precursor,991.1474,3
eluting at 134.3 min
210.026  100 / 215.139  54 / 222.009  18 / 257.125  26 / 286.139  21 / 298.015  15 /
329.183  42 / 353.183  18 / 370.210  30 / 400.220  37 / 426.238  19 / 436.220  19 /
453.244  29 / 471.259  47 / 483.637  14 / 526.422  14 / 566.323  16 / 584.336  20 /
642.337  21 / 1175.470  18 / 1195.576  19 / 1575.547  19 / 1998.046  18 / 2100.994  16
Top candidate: TINAAILDDAMKELSPAQMDDRFSYR
Match probability: 60%
Observed mass: 2970.420 Da
Peak annotations:
b2+ 215.139
internal NAA 257.125
b3+ 329.183
internal INAA 370.210
b4+ 400.220
b5-H2O+ 453.244
b5+ 471.259
b6-H2O+ 566.323
b6+ 584.336

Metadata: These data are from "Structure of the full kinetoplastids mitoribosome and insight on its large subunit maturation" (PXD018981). The study covers Leishmania tarentolae and Trypanosoma cruzi cruzi. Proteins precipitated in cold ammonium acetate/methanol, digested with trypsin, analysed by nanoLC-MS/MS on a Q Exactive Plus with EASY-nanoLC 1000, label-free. Cleaved with trypsin.